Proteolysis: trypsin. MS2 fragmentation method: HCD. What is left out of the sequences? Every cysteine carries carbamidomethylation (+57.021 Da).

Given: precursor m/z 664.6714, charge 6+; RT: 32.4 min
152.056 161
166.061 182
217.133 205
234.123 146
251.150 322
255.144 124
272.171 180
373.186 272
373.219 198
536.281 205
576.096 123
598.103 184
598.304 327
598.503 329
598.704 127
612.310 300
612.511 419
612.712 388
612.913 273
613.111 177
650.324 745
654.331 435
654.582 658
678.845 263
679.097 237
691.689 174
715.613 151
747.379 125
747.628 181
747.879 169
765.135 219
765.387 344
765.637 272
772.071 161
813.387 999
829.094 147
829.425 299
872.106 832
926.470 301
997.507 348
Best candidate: IHSLSSNKPQRPVFTHENIQGGGEPFQALYNYTPR - 0.90
Error: -0.7 ppm
Matched intensity: 47%
Backbone bonds with an ion: 12 of 34
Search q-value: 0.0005
Precursor neutral mass: 3981.985 Da
Residues the ladder does not order: I1-H2, S3-N18, I19-Q20, P25-Q27, P34-R35
Annotation: 272.171: y2; 373.219: y3; 536.281: y4; 650.324: y5; 813.387: y6; 926.470: y7; 997.507: y8; 251.150: b2; 691.689: b18³⁺; 772.071: b20³⁺; 829.094: b23³⁺; 872.106: b24³⁺; 255.144: y2-NH3; 217.133: b4-H2O²⁺; 373.186: internal PFQ; 829.425: b23³⁺+i